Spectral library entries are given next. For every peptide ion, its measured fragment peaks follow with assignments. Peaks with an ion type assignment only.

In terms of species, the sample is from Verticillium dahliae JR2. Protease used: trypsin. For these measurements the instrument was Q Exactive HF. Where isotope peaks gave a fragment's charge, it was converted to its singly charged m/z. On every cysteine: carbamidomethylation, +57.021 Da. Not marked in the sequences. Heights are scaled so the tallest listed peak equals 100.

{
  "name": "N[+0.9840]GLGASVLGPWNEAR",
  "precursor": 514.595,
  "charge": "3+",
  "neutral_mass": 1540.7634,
  "peak_mz": [127.087, 143.118, 145.061, 155.081, 158.092, 159.092, 171.113, 173.055, 175.119, 198.088, 216.097, 242.150, 246.156, 256.144, 284.139, 286.141, 315.166, 343.163, 375.197, 386.203, 414.195, 472.216, 483.221, 489.242, 501.231, 572.302, 582.292, 600.301, 658.298, 675.321, 772.374, 812.364, 829.393, 942.474],
  "I": [19, 36, 5, 14, 5, 27, 14, 6, 29, 4, 3, 5, 36, 26, 5, 10, 4, 5, 14, 5, 12, 3, 14, 76, 4, 4, 24, 3, 3, 73, 81, 3, 100, 21],
  "assignment": ["int(GP-CO)", "int(GL-CO)", "a2", "int(GP)", "y1-NH3", "imm(W)", "int(GL)", "b2", "y1", "int(GAS-H2O)", "int(GAS)", "int(LGA)", "y2", "int(PW-CO)", "int(PW)", "b3", "a4", "b4", "y3", "a5", "b5", "y4-NH3", "b6-H2O", "y4", "b6", "a7", "b7-H2O", "b7", "y5-NH3", "y5", "y6", "y7-NH3", "y7", "y8"]
}
Reliability: very strong